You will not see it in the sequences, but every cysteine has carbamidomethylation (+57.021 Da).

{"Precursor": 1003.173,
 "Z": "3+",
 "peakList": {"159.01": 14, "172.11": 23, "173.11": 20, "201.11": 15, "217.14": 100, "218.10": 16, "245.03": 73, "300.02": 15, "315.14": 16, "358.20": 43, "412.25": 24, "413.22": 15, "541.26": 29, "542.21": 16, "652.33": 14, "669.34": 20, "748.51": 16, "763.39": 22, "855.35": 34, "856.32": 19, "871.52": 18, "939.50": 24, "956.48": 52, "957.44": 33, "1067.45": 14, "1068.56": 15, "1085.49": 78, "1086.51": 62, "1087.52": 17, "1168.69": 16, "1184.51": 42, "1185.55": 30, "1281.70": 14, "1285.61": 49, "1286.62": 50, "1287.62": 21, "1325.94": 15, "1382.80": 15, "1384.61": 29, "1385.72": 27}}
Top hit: MLLADQGQSWK[Label:13C(6)15N(2)]EEVVTVETWQEGSLK[Label:13C(6)15N(2)] (high)
Modified residues: a heavy SILAC label on K11 and a heavy SILAC label on K26; Molecular formula: C120[13C]12H207N29[15N]4O44S; Intensity explained: 77%; Bond coverage: 14 of 25; Protein: Glutathione S-transferase P (GSTP1, P09211); Protein positions: 20-45; Precursor neutral mass: 3006.497 Da
Fragment assignments: a(2) at 217.14, y(9) at 1085.49, b(2) at 245.03, y(9)+i at 1086.51, y(8) at 956.48, y(11)+i at 1286.62, y(11) at 1285.61, b(3) at 358.20, y(10) at 1184.51, y(7) at 855.35, y(8)+i at 957.44, y(10)+i at 1185.55, y(12) at 1384.61, y(5) at 541.26, y(12)+i at 1385.72, y(16)(2+) at 939.50, y(4) at 412.25, y(6) at 669.34, y(7)+i at 856.32, y(15)(2+) at 871.52, y(20)(2+) at 1168.69, y(23)(2+) at 1325.94, W immonium at 159.01, y(6)-NH3 at 652.33

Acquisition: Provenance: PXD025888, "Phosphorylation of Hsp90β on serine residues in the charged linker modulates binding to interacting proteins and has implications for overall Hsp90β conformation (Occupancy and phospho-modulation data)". Species of origin: Homo sapiens. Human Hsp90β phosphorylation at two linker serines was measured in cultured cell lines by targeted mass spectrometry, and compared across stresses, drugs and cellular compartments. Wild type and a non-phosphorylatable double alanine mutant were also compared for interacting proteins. The instrument in this experiment was Orbitrap Fusion. Fragment tolerance: 0.5 m/z.